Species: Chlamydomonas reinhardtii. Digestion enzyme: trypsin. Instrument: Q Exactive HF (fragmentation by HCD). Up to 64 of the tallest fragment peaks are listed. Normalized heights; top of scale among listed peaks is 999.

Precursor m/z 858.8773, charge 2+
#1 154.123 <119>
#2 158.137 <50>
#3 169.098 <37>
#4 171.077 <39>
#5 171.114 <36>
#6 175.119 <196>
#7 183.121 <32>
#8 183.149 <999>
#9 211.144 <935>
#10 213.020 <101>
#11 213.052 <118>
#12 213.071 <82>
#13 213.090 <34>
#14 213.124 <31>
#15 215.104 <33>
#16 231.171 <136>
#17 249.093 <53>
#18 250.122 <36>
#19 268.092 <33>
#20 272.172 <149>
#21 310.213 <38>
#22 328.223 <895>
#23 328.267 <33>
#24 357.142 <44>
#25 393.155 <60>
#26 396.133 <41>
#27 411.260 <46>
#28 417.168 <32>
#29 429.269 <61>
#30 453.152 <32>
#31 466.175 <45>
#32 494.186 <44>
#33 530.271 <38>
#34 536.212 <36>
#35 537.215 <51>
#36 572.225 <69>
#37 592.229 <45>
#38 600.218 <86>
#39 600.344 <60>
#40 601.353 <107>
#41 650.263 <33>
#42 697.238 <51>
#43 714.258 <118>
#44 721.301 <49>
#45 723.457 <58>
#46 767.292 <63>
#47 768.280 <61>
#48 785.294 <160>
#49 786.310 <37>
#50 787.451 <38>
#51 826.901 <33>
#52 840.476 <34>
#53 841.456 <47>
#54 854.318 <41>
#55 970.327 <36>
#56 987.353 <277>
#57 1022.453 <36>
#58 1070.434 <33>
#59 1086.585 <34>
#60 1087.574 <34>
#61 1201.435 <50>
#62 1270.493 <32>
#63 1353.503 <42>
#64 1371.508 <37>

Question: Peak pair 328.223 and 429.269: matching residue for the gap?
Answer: Peak-to-peak difference 101.046; matches threonine (T), residue mass 101.048.

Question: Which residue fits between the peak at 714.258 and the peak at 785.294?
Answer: A gap of 71.036 fits alanine (A), residue mass 71.037.

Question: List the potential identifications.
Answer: {"TM[+15.9949]M[+15.9949]GFNASDVDSTPIV": 0.99}

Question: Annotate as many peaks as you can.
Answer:
y(2)	231.171
y(3)	328.223
y(4)	429.269
b(2)	249.093
b(3)	396.133
b(4)	453.152
b(5)	600.218
b(6)	714.258
b(7)	785.294
b(9)	987.353
b(11)	1201.435
y(3)-H2O	310.213
y(4)-H2O	411.260
b(6)-CH4SO	650.263
b(6)-NH3	697.238
b(7)-CH4SO	721.301
b(7)-H2O	767.292
b(7)-NH3	768.280
b(8)-H2O	854.318
b(9)-NH3	970.327
b(12)-H2O	1270.493
b(13)-H2O	1371.508
internal M[+15.9949]GFN	466.175